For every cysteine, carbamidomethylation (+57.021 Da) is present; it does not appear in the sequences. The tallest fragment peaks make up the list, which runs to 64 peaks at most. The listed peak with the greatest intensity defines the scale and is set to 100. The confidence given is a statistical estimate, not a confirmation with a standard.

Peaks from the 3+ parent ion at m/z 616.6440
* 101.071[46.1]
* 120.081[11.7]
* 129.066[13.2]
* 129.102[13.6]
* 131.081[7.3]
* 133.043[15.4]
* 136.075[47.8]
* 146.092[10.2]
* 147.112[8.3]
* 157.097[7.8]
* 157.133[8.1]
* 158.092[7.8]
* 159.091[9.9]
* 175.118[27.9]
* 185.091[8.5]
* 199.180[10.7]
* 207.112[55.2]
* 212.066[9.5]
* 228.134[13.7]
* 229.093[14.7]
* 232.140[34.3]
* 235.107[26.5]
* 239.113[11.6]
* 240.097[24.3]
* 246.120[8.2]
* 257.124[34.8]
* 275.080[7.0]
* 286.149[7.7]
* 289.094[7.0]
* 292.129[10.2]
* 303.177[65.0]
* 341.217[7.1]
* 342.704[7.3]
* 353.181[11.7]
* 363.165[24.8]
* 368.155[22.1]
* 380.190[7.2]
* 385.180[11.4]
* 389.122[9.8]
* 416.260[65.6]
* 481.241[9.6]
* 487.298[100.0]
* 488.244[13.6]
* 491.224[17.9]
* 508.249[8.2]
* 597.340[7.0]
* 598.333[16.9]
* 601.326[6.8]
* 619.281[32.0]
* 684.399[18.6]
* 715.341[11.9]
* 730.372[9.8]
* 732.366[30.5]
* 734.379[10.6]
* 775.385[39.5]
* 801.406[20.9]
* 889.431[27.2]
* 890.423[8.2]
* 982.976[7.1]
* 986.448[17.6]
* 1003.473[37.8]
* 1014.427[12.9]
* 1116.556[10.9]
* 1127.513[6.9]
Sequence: AYQQQIINNCQALAGR
Reliability: 99%
Modified residues: only the fixed ones
Precursor error: -0.3 ppm
Backbone bonds with an ion: 13 of 15
Protein match: Serine hydroxymethyltransferase (AXG93_3384s1890, A0A176WFM8)
Protein positions: 371-386
Observed mass: 1846.910 Da
Residues whose order the peaks leave open: A1-Y2, C10-Q11
Assignments:
* 101.071[46.1] (imm Q)
* 120.081[11.7] (n/a)
* 129.066[13.2] (internal AG)
* 129.102[13.6] (n/a)
* 131.081[7.3] (n/a)
* 133.043[15.4] (imm C(cam))
* 136.075[47.8] (imm Y)
* 146.092[10.2] (n/a)
* 147.112[8.3] (n/a)
* 157.097[7.8] (n/a)
* 157.133[8.1] (n/a)
* 158.092[7.8] (y1-NH3)
* 159.091[9.9] (n/a)
* 175.118[27.9] (y1)
* 185.091[8.5] (n/a)
* 199.180[10.7] (n/a)
* 207.112[55.2] (a2)
* 212.066[9.5] (n/a)
* 228.134[13.7] (internal IN)
* 229.093[14.7] (internal NN)
* 232.140[34.3] (y2)
* 235.107[26.5] (b2)
* 239.113[11.6] (n/a)
* 240.097[24.3] (n/a)
* 246.120[8.2] (n/a)
* 257.124[34.8] (internal QQ)
* 275.080[7.0] (internal NC)
* 286.149[7.7] (y3-NH3)
* 289.094[7.0] (internal CQ)
* 292.129[10.2] (internal YQ)
* 303.177[65.0] (y3)
* 341.217[7.1] (internal IIN)
* 342.704[7.3] (n/a)
* 353.181[11.7] (n/a)
* 363.165[24.8] (b3)
* 368.155[22.1] (n/a)
* 380.190[7.2] (n/a)
* 385.180[11.4] (internal QQQ)
* 389.122[9.8] (internal NNC)
* 416.260[65.6] (y4)
* 481.241[9.6] (n/a)
* 487.298[100.0] (y5)
* 488.244[13.6] (n/a)
* 491.224[17.9] (b4)
* 508.249[8.2] (n/a)
* 597.340[7.0] (n/a)
* 598.333[16.9] (y6-NH3)
* 601.326[6.8] (n/a)
* 619.281[32.0] (b5)
* 684.399[18.6] (n/a)
* 715.341[11.9] (b6-NH3)
* 730.372[9.8] (n/a)
* 732.366[30.5] (b6)
* 734.379[10.6] (n/a)
* 775.385[39.5] (y7)
* 801.406[20.9] (n/a)
* 889.431[27.2] (y8)
* 890.423[8.2] (n/a)
* 982.976[7.1] (n/a)
* 986.448[17.6] (y9-NH3)
* 1003.473[37.8] (y9)
* 1014.427[12.9] (n/a)
* 1116.556[10.9] (y10)
* 1127.513[6.9] (n/a)

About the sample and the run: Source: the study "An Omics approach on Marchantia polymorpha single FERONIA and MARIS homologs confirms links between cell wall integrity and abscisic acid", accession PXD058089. Taxonomy: Marchantia polymorpha. Sample details: run type: fraction series; material: thallus with rhizoids; pooled conditions: Tak-1, Tak-2, Mpfer-1, Mpmri-1; extract: strong cation exchange fractionation; fraction: SCX fraction 6. Proteins were cut into peptides with trypsin. Which instrument and fragmentation? Q Exactive Plus and HCD.